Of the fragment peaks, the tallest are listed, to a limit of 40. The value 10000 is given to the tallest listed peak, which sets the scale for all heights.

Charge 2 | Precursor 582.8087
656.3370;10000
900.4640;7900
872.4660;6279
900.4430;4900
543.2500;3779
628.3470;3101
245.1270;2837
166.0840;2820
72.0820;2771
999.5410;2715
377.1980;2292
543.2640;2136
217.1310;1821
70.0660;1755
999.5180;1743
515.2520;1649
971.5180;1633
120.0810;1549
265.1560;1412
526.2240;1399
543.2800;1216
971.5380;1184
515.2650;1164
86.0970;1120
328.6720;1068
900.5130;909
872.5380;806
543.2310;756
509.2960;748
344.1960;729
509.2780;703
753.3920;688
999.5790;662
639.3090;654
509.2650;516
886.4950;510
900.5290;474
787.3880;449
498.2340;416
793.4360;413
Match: REQEIPFVF (99%)
Matched intensity: 66%
Bond coverage: 5 of 8
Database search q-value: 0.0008
Source protein: Selenocysteine insertion sequence-binding protein 2-like (SECISBP2L, Q93073)
Protein positions: 764-772
Protein's organism: Homo sapiens
Measured neutral mass: 1163.603 Da
Peak assignments: 70.0660 [imm(P)]; 72.0820 [imm(V)]; 86.0970 [imm(L/I)]; 120.0810 [imm(F)]; 166.0840 [y1]; 245.1270 [int. PF]; 265.1560 [y2]; 328.6720 [b5++]; 344.1960 [int. PFV]; 377.1980 [b6++]; 509.2780 [y4]; 526.2240 [b4-NH3]; 543.2500 [b4]; 639.3090 [b5-NH3]; 656.3370 [b5]; 753.3920 [b6]; 872.4660 [a7]; 900.4640 [b7]; 971.5380 [a8]; 999.5180 [b8]

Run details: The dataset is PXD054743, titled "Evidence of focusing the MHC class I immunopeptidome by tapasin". The biological material was derived from Homo sapiens. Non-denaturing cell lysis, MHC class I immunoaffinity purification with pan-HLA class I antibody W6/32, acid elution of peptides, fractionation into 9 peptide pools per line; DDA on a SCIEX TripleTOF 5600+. Conditions of this sample: strain: LCL 721.220; material: B-lymphoblast cell line; genotype: HLA-B*44:05 with tapasin; extract: MHC class I immunoaffinity purified peptides, acid eluted; fraction: 4. Proteolytic digestion was not part of the sample preparation. The peptides were measured on TripleTOF 5600.